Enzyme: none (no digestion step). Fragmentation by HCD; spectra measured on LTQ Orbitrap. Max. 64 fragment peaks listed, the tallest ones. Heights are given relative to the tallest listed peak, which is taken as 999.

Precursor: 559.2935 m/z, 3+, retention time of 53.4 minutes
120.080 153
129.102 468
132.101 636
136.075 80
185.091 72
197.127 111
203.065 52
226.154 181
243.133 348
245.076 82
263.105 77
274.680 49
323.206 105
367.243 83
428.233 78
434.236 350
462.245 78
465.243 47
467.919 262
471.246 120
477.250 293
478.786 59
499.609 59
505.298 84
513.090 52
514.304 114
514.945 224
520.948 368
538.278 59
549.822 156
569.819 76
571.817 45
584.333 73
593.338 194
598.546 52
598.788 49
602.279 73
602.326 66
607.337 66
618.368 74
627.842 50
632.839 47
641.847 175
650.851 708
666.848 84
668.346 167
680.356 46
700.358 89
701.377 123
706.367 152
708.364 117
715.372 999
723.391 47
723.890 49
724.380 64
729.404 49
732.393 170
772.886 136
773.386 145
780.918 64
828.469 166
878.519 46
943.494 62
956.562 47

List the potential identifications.
DPKFREAVKAASDEL
Match probability: 99%

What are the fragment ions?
{"132.101": "y(1)", "668.346": "y(12)++", "732.393": "y(13)++", "780.918": "y(14)++", "520.948": "y(14)+++", "773.386": "b(6)", "943.494": "b(8)", "571.817": "b(10)++", "607.337": "b(11)++", "650.851": "b(12)++", "708.364": "b(13)++", "772.886": "b(14)++", "243.133": "y(2)-H2O", "723.391": "y(13)-H2O++", "641.847": "b(12)-H2O++", "185.091": "a(2)", "203.065": "internal-SD", "226.154": "internal-PK", "245.076": "internal-DE", "729.404": "internal-PKFREA", "120.080": "imm. F", "723.890": "y(13)-H2O++ isotope"}